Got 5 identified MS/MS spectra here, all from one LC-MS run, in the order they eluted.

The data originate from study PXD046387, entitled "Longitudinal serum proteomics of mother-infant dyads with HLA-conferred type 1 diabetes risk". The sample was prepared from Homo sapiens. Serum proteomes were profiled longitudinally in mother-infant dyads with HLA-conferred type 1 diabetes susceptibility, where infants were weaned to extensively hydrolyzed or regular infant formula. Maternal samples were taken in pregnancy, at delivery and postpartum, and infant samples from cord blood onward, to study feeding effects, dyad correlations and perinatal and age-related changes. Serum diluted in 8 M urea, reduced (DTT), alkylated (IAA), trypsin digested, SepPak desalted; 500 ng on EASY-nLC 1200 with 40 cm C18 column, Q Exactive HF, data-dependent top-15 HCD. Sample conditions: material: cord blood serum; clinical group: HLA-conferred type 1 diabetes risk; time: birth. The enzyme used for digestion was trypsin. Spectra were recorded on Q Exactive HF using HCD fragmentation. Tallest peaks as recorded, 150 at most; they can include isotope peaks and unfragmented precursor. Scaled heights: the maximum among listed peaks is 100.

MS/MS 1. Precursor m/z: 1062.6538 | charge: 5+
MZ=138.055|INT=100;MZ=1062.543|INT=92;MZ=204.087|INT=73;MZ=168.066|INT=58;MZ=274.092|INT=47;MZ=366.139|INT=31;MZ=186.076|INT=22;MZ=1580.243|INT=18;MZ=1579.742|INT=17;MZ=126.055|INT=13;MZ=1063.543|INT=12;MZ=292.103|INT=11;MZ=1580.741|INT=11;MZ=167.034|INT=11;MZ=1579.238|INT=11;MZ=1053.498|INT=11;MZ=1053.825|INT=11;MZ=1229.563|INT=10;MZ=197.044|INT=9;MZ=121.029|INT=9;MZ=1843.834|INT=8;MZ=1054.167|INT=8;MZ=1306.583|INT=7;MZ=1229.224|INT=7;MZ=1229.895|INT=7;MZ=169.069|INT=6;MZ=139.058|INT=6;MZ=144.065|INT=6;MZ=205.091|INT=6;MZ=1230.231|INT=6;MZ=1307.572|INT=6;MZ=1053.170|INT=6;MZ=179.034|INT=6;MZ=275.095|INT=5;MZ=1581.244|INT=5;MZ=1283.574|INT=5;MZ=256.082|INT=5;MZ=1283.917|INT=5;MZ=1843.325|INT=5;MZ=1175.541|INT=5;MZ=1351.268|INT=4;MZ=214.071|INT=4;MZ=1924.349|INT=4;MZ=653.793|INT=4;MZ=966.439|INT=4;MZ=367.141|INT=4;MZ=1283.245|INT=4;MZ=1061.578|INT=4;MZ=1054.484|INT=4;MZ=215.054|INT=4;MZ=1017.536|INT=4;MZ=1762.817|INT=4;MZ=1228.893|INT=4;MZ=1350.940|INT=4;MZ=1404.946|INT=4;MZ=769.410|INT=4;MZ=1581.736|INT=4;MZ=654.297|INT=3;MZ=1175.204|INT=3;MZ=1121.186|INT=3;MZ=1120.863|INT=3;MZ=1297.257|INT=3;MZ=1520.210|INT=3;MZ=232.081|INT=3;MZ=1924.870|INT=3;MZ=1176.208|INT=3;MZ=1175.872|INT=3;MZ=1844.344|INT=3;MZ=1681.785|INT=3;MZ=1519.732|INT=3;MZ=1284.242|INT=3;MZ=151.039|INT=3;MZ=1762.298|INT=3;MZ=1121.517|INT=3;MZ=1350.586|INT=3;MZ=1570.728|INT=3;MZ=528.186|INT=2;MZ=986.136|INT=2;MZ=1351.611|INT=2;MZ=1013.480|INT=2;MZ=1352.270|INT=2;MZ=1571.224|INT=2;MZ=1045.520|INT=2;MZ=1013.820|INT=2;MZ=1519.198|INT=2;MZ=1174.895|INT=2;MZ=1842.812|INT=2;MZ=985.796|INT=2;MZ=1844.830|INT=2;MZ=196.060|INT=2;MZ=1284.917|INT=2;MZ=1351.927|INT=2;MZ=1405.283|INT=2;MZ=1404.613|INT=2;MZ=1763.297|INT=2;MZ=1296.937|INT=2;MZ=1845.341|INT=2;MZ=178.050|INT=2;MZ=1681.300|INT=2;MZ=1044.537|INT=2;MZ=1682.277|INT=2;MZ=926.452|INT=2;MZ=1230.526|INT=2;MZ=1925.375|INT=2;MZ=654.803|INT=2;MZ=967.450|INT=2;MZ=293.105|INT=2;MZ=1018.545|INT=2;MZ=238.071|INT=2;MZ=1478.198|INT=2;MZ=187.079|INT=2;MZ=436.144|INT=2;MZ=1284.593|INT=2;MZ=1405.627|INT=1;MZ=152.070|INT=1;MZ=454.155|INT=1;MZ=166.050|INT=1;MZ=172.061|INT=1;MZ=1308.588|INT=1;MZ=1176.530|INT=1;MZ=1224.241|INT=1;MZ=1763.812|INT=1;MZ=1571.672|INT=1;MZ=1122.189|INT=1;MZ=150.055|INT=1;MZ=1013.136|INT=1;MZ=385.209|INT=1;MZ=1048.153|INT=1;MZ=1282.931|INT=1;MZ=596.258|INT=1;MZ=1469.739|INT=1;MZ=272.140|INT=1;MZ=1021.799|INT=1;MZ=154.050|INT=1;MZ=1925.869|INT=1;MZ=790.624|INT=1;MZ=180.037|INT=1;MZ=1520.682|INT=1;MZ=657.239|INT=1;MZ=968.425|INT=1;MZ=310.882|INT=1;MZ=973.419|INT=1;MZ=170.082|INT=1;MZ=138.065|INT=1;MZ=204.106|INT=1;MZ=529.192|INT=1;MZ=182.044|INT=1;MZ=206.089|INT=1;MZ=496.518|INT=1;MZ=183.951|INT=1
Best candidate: SRYPHKPEINSTTHPGADLQENFC(+57.02)R with an N-glycan of about 2353 Da, composition not settled, taking the precursor as the M+2 isotope peak (0.90)
Explained peaks:
138.055	HexNAc fragment oxonium
139.058	HexNAc fragment oxonium iso1
144.065	HexNAc fragment oxonium
168.066	HexNAc-2H2O oxonium
169.069	HexNAc-2H2O oxonium iso1
186.076	HexNAc-H2O oxonium
187.079	HexNAc-H2O oxonium iso1
204.087	HexNAc oxonium
204.106	b3^2+
205.091	HexNAc oxonium iso1
366.139	HexHexNAc oxonium
367.141	HexHexNAc oxonium iso1
385.209	b6^2+
528.186	Hex2HexNAc oxonium
529.192	Hex2HexNAc oxonium iso1
596.258	y4
653.793	y11^2+
654.297	y11^2+ iso1
654.803	y11^2+ iso2
769.410	b6
966.439	y7
967.450	y7 iso1
1053.170	Y1^3+
1053.498	Y1^3+ iso1
1053.825	Y1^3+ iso2
1054.167	Y1^3+ iso3
1120.863	Y2^3+
1228.893	Y4^3+
1229.224	Y4^3+ iso1
1229.563	Y4^3+ iso2
1229.895	Y4^3+ iso3
1306.583	y11
1579.238	Y1^2+
1579.742	Y1^2+ iso1
1580.243	Y1^2+ iso2
1580.741	Y1^2+ iso3
1842.812	Y4^2+
1843.325	Y4^2+ iso1
1843.834	Y4^2+ iso2
1844.344	Y4^2+ iso3

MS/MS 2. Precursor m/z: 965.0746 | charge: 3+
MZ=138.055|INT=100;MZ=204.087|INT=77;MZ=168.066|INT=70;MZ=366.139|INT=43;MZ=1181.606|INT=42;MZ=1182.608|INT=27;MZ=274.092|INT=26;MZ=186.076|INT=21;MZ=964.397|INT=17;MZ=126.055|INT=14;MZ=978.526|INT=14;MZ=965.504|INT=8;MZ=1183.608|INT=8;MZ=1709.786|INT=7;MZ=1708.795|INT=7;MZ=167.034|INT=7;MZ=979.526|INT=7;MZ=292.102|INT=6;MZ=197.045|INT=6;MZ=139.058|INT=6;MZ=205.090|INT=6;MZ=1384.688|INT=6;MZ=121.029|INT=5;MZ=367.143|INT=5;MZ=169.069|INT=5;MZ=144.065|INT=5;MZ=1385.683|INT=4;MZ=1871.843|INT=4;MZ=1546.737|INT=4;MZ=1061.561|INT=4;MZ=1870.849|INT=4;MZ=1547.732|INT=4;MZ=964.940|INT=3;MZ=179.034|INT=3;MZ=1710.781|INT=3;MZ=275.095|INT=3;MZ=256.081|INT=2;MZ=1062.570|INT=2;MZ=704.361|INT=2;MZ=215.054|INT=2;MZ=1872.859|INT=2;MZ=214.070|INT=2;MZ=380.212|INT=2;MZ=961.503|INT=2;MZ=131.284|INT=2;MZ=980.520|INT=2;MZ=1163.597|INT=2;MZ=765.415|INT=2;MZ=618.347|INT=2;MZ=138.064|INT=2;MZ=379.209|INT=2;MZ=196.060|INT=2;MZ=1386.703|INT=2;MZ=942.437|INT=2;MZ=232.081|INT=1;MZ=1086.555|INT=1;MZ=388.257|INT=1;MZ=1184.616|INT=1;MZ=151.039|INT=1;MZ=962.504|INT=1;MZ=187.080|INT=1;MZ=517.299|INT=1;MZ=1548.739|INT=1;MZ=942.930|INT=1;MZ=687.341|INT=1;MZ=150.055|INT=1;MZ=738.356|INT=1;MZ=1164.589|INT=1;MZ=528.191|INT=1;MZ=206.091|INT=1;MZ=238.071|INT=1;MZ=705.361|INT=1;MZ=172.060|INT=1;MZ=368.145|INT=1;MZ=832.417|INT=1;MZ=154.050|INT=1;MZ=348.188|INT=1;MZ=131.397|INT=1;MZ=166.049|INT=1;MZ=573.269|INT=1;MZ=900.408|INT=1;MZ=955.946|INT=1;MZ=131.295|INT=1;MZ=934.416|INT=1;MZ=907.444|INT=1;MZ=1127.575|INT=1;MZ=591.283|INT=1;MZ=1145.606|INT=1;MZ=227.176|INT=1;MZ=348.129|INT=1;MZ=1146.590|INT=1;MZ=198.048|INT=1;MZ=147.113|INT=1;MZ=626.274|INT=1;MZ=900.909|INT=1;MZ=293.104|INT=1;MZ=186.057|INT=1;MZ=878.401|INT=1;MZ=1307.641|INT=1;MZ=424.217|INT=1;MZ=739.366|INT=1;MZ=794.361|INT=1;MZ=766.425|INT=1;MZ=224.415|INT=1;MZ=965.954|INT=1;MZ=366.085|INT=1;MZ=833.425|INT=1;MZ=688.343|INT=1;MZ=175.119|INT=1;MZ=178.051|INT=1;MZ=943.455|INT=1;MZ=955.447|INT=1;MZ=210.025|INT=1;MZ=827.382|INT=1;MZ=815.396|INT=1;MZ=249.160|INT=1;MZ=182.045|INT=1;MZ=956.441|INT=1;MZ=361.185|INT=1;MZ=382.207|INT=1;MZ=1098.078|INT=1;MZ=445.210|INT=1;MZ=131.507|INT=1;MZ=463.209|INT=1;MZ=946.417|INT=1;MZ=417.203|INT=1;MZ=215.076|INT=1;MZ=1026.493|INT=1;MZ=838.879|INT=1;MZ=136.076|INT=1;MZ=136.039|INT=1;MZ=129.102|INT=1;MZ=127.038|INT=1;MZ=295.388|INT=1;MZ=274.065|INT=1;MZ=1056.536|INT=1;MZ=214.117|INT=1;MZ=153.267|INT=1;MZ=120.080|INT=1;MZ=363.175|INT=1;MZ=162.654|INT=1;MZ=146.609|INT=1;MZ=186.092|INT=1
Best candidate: VN(+1913.68)FTEIQK via the M+1 peak (0.90)
Explained peaks:
129.102	y1-H2O
138.055	HexNAc fragment oxonium
139.058	HexNAc fragment oxonium iso1
144.065	HexNAc fragment oxonium
168.066	HexNAc-2H2O oxonium
169.069	HexNAc-2H2O oxonium iso1
186.076	HexNAc-H2O oxonium
187.080	HexNAc-H2O oxonium iso1
204.087	HexNAc oxonium
205.090	HexNAc oxonium iso1
274.092	NeuAc-H2O oxonium
275.095	NeuAc-H2O oxonium iso1
292.102	NeuAc oxonium
293.104	NeuAc oxonium iso1
366.139	HexHexNAc oxonium
367.143	HexHexNAc oxonium iso1
368.145	HexHexNAc oxonium iso2
388.257	y3
517.299	y4
528.191	Hex2HexNAc oxonium
618.347	y5
687.341	b6-NH3
688.343	b6-NH3 iso1
704.361	b6
705.361	b6 iso1
765.415	y6
766.425	y6 iso1
832.417	b7
833.425	b7 iso1
978.526	Y0
979.526	Y0 iso1
1181.606	Y1
1182.608	Y1 iso1
1183.608	Y1 iso2
1184.616	Y1 iso3
1384.688	Y2
1385.683	Y2 iso1
1546.737	Y3
1547.732	Y3 iso1
1548.739	Y3 iso2
1708.795	Y4
1709.786	Y4 iso1
1710.781	Y4 iso2
1870.849	Y5
1871.843	Y5 iso1
1872.859	Y5 iso2

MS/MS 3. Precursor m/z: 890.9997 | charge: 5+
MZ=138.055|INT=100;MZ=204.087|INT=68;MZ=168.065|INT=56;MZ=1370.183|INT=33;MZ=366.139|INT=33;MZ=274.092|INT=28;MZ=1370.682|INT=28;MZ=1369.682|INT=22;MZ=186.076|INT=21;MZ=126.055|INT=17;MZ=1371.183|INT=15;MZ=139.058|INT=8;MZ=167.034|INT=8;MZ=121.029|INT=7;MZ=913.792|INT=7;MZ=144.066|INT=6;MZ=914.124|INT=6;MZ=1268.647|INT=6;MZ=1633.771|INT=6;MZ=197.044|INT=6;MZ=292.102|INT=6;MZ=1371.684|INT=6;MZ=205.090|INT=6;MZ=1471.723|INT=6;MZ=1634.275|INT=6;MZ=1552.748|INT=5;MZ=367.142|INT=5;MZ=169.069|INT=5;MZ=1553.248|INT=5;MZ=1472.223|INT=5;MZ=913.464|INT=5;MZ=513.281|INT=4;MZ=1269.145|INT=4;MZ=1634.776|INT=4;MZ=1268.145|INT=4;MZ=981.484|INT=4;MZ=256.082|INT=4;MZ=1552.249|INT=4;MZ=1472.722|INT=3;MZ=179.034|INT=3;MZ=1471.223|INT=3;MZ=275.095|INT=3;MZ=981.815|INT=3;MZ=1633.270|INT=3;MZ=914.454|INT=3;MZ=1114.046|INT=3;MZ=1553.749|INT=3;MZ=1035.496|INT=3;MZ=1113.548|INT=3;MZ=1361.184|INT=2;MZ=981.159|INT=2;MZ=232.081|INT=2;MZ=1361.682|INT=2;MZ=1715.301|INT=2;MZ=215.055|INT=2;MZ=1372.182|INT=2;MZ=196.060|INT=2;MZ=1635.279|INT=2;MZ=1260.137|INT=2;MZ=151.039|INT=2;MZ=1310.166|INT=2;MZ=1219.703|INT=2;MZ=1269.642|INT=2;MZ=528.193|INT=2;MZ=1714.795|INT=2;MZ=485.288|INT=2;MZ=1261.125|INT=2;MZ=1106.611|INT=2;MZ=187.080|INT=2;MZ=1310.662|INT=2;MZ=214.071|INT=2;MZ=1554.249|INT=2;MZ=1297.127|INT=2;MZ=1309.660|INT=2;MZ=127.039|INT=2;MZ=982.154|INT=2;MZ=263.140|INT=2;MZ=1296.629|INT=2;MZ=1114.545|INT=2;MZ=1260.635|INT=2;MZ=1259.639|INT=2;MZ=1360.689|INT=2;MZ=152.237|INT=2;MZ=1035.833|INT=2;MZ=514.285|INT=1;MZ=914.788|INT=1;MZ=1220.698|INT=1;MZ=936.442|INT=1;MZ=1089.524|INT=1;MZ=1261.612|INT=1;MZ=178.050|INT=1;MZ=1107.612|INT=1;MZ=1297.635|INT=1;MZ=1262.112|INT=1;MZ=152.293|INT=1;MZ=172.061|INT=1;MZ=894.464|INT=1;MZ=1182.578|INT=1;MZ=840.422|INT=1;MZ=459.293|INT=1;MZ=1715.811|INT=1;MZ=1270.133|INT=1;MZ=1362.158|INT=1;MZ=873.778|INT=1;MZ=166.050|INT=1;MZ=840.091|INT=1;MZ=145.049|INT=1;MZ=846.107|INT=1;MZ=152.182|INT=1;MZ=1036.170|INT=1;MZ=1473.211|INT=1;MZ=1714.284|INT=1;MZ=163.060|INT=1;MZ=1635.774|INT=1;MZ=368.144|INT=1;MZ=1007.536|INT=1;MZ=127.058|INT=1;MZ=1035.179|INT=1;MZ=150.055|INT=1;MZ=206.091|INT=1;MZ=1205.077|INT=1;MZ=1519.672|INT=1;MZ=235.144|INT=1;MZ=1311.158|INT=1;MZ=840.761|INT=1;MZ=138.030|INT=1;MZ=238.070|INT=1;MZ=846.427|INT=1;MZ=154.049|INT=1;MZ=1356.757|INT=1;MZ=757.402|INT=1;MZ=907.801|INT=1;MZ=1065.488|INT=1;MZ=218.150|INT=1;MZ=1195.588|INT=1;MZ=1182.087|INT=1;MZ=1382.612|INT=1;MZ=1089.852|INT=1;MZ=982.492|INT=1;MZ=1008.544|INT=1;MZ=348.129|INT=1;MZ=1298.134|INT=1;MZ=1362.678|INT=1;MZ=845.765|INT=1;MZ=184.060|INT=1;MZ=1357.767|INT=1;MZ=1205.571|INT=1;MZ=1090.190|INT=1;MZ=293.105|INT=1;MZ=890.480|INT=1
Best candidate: VYIHPFHLVIHN(+1913.68)ESTC(+57.02)EQLAK via the M+2 peak (0.90)
Explained peaks:
138.055	HexNAc fragment oxonium
139.058	HexNAc fragment oxonium iso1
144.066	HexNAc fragment oxonium
168.065	HexNAc-2H2O oxonium
169.069	HexNAc-2H2O oxonium iso1
186.076	HexNAc-H2O oxonium
187.080	HexNAc-H2O oxonium iso1
204.087	HexNAc oxonium
205.090	HexNAc oxonium iso1
263.140	b2
274.092	NeuAc-H2O oxonium
275.095	NeuAc-H2O oxonium iso1
292.102	NeuAc oxonium
293.105	NeuAc oxonium iso1
366.139	HexHexNAc oxonium
367.142	HexHexNAc oxonium iso1
368.144	HexHexNAc oxonium iso2
459.293	y4
485.288	a4
513.281	b4
514.285	b4 iso1
528.193	Hex2HexNAc oxonium
894.464	b7
913.464	Y1^3+
913.792	Y1^3+ iso1
914.124	Y1^3+ iso2
914.454	Y1^3+ iso3
936.442	y8
981.159	Y2^3+
1106.611	b9
1107.612	b9 iso1
1219.703	b10
1220.698	b10 iso1
1268.145	Y0^2+
1268.647	Y0^2+ iso1
1269.145	Y0^2+ iso2
1269.642	Y0^2+ iso3
1369.682	Y1^2+
1370.183	Y1^2+ iso1
1370.682	Y1^2+ iso2
1371.183	Y1^2+ iso3
1471.223	Y2^2+
1471.723	Y2^2+ iso1
1472.223	Y2^2+ iso2
1472.722	Y2^2+ iso3
1552.249	Y3^2+
1552.748	Y3^2+ iso1
1553.248	Y3^2+ iso2
1553.749	Y3^2+ iso3
1633.270	Y4^2+
1633.771	Y4^2+ iso1
1634.275	Y4^2+ iso2
1634.776	Y4^2+ iso3
1714.284	Y5^2+
1714.795	Y5^2+ iso1
1715.301	Y5^2+ iso2
1715.811	Y5^2+ iso3

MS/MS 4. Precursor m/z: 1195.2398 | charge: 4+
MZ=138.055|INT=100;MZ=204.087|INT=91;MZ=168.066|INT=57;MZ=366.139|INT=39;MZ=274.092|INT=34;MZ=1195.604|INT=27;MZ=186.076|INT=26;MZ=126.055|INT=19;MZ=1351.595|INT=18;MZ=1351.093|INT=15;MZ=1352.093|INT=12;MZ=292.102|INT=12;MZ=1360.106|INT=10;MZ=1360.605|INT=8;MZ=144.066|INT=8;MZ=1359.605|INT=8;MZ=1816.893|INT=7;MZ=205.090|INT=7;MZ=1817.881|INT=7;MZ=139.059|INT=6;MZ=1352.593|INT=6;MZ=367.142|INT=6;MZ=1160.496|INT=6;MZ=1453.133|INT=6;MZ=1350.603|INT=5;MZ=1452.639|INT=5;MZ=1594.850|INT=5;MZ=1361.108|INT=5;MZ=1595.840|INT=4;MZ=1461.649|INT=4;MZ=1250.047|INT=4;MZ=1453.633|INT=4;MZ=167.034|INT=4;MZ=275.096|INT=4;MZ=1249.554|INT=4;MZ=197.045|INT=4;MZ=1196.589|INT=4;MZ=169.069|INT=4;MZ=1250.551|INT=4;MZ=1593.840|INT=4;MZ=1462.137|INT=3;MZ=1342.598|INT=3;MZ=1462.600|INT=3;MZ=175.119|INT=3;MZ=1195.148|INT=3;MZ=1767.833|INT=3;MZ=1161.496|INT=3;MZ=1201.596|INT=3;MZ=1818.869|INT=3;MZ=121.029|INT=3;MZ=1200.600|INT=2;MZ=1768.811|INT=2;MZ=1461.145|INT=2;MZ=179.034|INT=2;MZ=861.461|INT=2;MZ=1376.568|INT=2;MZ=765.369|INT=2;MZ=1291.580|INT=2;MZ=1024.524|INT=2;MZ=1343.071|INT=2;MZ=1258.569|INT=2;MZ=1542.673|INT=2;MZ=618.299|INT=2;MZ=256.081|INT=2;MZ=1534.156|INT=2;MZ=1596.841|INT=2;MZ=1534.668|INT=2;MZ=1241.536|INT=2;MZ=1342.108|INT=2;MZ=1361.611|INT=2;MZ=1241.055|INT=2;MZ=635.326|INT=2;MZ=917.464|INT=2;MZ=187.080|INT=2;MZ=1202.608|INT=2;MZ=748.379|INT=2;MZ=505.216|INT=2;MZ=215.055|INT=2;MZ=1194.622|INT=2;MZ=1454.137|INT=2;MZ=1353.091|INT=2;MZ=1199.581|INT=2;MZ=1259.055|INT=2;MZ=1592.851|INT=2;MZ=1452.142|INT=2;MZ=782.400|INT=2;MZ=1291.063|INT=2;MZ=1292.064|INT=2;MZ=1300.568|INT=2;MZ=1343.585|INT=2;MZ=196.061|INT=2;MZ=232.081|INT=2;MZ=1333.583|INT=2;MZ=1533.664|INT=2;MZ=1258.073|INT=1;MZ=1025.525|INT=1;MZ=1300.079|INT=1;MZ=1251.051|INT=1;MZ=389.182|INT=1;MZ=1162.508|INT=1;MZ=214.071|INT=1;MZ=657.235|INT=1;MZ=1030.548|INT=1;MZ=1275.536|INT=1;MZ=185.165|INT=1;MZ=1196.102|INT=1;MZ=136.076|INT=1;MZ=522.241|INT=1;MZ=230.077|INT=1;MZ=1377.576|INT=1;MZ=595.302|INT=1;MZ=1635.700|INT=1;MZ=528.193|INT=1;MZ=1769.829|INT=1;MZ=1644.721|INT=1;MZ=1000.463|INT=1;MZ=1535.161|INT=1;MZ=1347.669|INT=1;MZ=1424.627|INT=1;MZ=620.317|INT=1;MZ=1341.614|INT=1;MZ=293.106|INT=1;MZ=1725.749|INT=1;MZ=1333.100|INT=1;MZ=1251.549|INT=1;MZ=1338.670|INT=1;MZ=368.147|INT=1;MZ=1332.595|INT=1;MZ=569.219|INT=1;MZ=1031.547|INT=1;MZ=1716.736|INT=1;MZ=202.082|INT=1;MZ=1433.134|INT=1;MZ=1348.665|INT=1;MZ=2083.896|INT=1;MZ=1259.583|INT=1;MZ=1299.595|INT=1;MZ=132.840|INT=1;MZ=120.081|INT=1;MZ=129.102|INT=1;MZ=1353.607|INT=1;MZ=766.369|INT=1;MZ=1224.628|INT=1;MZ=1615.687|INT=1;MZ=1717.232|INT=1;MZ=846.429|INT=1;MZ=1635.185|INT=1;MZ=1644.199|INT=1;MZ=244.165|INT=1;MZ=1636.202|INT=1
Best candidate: QQQHLFGSNVTDC(+57.02)SGNFC(+57.02)LFR plus an N-glycan near 2263 Da; its composition is open (0.90)
Explained peaks:
138.055	HexNAc fragment oxonium
139.059	HexNAc fragment oxonium iso1
144.066	HexNAc fragment oxonium
168.066	HexNAc-2H2O oxonium
169.069	HexNAc-2H2O oxonium iso1
175.119	y1
186.076	HexNAc-H2O oxonium
187.080	HexNAc-H2O oxonium iso1
202.082	SN internal
204.087	HexNAc oxonium
205.090	HexNAc oxonium iso1
274.092	NeuAc-H2O oxonium
275.096	NeuAc-H2O oxonium iso1
292.102	NeuAc oxonium
293.106	NeuAc oxonium iso1
366.139	HexHexNAc oxonium
367.142	HexHexNAc oxonium iso1
368.147	HexHexNAc oxonium iso2
505.216	b4-NH3
522.241	b4
528.193	Hex2HexNAc oxonium
595.302	y4
618.299	b5-NH3
635.326	b5
657.235	HexHexNAcNeuAc oxonium
765.369	b6-NH3
766.369	b6-NH3 iso1
782.400	b6
1000.463	y8
1160.496	y9
1161.496	y9 iso1
1162.508	y9 iso2
1258.073	Y0^2+
1258.569	Y0^2+ iso1
1275.536	y10
1359.605	Y1^2+
1360.106	Y1^2+ iso1
1360.605	Y1^2+ iso2
1361.108	Y1^2+ iso3
1376.568	y11
1377.576	y11 iso1
1461.145	Y2^2+
1461.649	Y2^2+ iso1

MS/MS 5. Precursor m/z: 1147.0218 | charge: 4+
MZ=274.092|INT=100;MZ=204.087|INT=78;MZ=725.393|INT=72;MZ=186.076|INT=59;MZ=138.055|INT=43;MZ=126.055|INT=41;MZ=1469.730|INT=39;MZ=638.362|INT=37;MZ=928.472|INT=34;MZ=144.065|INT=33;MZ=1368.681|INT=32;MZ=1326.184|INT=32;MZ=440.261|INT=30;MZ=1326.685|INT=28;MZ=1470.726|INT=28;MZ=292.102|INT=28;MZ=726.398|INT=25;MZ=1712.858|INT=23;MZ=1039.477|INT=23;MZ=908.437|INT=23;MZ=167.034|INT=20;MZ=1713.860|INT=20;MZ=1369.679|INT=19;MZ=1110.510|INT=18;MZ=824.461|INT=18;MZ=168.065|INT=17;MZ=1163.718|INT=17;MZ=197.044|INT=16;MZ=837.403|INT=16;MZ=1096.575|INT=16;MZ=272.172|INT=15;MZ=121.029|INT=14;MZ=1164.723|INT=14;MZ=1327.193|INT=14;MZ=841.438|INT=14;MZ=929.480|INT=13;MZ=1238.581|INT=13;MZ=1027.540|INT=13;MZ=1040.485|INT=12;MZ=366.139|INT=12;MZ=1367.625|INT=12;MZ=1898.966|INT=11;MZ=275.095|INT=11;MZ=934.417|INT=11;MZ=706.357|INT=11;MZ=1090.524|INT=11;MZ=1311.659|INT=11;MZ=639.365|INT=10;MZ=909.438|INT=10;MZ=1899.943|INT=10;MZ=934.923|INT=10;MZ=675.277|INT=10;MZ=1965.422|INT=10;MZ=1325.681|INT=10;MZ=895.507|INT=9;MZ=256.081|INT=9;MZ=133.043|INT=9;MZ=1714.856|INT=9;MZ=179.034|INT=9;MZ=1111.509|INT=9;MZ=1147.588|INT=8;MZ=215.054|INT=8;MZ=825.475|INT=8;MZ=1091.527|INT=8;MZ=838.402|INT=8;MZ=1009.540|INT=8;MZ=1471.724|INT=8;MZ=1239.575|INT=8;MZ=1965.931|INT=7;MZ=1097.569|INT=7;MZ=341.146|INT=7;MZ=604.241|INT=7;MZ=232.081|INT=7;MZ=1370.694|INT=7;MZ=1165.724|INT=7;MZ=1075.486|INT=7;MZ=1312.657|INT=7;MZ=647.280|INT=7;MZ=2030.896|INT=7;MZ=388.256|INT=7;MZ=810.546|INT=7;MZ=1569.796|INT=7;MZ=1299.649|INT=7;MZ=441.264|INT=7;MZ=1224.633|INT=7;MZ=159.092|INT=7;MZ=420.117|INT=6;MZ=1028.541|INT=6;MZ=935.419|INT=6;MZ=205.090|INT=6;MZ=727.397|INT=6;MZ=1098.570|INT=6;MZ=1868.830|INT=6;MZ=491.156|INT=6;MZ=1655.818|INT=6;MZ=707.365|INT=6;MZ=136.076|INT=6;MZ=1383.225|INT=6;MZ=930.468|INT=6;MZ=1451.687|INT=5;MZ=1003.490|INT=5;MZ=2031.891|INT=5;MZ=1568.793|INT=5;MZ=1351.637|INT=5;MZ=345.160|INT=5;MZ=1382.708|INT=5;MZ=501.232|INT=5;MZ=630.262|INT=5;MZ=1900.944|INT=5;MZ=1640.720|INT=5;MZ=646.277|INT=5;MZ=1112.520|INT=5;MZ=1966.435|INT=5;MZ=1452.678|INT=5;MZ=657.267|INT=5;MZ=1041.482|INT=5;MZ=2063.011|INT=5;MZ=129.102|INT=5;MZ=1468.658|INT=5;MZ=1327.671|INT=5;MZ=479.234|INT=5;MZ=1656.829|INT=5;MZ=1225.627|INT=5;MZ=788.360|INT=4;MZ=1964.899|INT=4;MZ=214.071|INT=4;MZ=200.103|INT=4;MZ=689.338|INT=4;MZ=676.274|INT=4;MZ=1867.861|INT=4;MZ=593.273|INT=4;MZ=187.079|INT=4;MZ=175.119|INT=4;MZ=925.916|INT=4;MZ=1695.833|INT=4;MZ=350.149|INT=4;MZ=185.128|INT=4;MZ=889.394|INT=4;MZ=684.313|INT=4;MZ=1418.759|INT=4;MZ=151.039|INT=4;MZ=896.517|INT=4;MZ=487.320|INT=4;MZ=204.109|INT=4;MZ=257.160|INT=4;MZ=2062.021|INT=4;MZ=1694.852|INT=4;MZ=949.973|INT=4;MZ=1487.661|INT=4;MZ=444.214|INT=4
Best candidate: GVAHNNLMAMAQETGDNLYWGSVTGSQSNAVSPTPAPR with O-linked sugar of composition HexNAc1Hex1NeuAc1 (+656.228 Da); the site is not settled (0.90)
Explained peaks:
129.102	a2
136.076	immonium Y
138.055	HexNAc fragment oxonium
144.065	HexNAc fragment oxonium
159.092	immonium W
168.065	HexNAc-2H2O oxonium
175.119	y1
186.076	HexNAc-H2O oxonium
187.079	HexNAc-H2O oxonium iso1
200.103	AQ internal
204.087	HexNAc oxonium
205.090	HexNAc oxonium iso1
272.172	y2
274.092	NeuAc-H2O oxonium
275.095	NeuAc-H2O oxonium iso1
292.102	NeuAc oxonium
350.149	YW internal
366.139	HexHexNAc oxonium
440.261	y4
441.264	y4 iso1
479.234	b5
593.273	b6
638.362	y6
639.365	y6 iso1
684.313	b13^2+
689.338	b7-NH3
706.357	b7
707.365	b7 iso1
725.393	y7
726.398	y7 iso1
727.397	y7 iso2
824.461	y8
837.403	b8
838.402	b8 iso1
895.507	y9
896.517	y9 iso1
908.437	b9
909.438	b9 iso1
925.916	b18-NH3^2+
934.417	b18^2+
934.923	b18^2+ iso1
935.419	b18^2+ iso2
1009.540	y10
1039.477	b10
1040.485	b10 iso1
1041.482	b10 iso2
1096.575	y11
1110.510	b11
1111.509	b11 iso1
1112.520	b11 iso2
1224.633	y12
1225.627	y12 iso1
1238.581	b12
1239.575	b12 iso1
1311.659	y13
1312.657	y13 iso1
1351.637	y14-NH3
1367.625	b13
1368.681	y14
1369.679	y14 iso1
1370.694	y14 iso2
1468.658	b14
1469.730	y15
1470.726	y15 iso1
1471.724	y15 iso2
1568.793	y16
1569.796	y16 iso1
1640.720	b16
1655.818	y17
1656.829	y17 iso1
1695.833	y18-NH3
1712.858	y18
1713.860	y18 iso1
1714.856	y18 iso2
1867.861	b18
1868.830	b37-H2O^2+
1898.966	y19
1964.899	Y0^2+
2030.896	b19
2031.891	b19 iso1
2062.021	y20
2063.011	y20 iso1